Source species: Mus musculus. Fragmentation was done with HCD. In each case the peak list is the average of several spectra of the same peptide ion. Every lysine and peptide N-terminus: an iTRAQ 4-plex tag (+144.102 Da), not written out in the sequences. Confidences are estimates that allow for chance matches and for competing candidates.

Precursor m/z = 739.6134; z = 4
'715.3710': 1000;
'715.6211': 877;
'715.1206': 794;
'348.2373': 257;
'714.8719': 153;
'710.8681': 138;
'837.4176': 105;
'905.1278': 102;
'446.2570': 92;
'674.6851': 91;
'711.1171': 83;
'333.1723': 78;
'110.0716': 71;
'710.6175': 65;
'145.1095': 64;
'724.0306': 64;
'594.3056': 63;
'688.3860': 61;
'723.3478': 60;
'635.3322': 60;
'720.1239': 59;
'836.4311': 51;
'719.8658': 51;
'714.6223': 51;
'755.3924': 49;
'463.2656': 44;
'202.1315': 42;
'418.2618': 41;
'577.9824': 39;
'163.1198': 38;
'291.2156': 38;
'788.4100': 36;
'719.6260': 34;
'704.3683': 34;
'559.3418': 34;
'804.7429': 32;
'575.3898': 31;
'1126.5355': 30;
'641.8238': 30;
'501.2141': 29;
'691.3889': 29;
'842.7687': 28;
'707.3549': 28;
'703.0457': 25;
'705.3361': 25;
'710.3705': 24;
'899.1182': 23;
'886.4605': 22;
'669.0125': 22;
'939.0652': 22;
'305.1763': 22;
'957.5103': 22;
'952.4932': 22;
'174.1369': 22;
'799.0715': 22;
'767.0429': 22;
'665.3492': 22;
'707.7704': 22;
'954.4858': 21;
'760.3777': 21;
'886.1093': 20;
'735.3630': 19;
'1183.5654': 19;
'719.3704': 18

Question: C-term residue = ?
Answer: Residue: lysine (K).

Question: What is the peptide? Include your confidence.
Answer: GMIIEHEGDRPAS(+79.97)KTEIEMDGK (confidence 90%); alternatively GMIIEHEGDRPASKT(+79.97)EIEMDGK (confidence 10%)
The doubt is over which residue is modified.

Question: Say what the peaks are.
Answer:
prec-H3PO4++++ iso1 715.37
prec-H3PO4++++ iso2 715.62
prec-H3PO4++++ 715.12
y2 348.24
b3 446.26
b2 333.17
Imm-H 110.07
whole tag 145.11
y4 594.31
b5 688.39
y5 723.35
y6 836.43
y3 463.27
b1 202.13
a3 418.26
y1 291.22
b4 559.34
b9 1126.54
b10++ 641.82
y5-H2O 705.34
a2 305.18
y15-H3PO4++ 952.49
a1 174.14
b7 954.49
b13-H3PO4++ 760.38
prec-NH3++++ 735.36